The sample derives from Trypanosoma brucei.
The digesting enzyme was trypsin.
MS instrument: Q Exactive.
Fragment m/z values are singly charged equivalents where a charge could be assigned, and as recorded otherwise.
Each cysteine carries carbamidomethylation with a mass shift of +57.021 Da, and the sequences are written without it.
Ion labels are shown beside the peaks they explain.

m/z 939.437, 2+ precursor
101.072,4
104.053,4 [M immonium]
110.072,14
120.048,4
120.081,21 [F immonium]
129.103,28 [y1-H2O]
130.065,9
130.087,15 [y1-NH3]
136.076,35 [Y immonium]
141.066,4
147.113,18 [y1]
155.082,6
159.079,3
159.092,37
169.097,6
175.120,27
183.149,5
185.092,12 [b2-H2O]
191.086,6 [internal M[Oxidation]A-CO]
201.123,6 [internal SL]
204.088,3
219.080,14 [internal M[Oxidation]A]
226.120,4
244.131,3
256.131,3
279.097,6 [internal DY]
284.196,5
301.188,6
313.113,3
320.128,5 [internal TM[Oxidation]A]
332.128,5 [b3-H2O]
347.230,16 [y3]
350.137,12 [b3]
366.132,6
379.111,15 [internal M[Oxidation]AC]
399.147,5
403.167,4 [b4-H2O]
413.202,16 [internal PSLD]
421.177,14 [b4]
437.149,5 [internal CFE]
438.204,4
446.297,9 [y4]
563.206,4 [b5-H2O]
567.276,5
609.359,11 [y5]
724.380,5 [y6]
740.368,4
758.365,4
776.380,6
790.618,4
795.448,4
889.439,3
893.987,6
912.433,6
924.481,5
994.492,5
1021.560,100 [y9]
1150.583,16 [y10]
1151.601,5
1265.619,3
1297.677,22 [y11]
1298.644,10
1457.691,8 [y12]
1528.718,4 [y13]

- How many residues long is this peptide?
  The peptide is 16 residues long.

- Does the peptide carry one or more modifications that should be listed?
  Modified: yes (oxidation on M3).

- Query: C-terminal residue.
  Lysine, i.e. K.

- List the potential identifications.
  TTM[Oxidation]ACFEPSLDYVTVK [99%]

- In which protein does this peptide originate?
  Carbamoyl phosphate synthase arginine-specific large chain (Tb05.6E7.720, Q57U86), residues 704 to 719.

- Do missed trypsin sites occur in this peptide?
  No missed sites.

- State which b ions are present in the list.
  b3 and b4.

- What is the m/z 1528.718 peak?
  Peak at m/z 1528.718, assigned y13: the last 13 residues (ACFEPSLDYVTVK), charge 1+.